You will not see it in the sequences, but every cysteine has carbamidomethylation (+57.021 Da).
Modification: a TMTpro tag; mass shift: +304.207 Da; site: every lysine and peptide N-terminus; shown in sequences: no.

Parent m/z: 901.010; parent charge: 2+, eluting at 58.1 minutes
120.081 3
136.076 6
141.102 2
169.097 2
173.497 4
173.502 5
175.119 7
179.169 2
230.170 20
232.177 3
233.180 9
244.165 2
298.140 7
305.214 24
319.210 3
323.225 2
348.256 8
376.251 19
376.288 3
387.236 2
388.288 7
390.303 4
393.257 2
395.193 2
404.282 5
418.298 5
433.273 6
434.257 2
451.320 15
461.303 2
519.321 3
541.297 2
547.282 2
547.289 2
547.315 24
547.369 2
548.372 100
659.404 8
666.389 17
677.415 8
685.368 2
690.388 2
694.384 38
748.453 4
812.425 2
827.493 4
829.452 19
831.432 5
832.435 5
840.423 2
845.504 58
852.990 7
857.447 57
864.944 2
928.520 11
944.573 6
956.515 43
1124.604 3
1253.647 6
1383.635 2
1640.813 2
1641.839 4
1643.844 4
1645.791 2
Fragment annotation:
120.08  imm(F)
136.08  imm(Y)
141.10  internal-PA-CO
169.10  internal-PA
298.14  internal-PAE
305.21  tag ion
348.26  a1
376.25  b1
395.19  internal-PAEP
433.27  b2
451.32  y1
519.32  a3
547.32  b3
548.37  y2
659.40  y3-H2O
666.39  a4
677.42  y3
694.38  b4
748.45  y4
827.49  y5-H2O
829.45  a5
840.42  b5-NH3
845.50  y5
857.45  b5
928.52  a6
944.57  y6
956.52  b6
1124.60  b8
1253.65  b9
First choice: AGNFYVPAEPK (confidence 99%)
Modified residues: only the fixed ones
Explained intensity: 79%
Backbone bonds with an ion: 10 of 10
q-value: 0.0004
Precursor neutral mass: 1800.005 Da

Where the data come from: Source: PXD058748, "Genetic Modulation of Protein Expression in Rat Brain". The sample analysed here came from Rattus norvegicus. The sample: material: whole brain. The protease used was trypsin. Instrument = Orbitrap Fusion; fragmentation = HCD.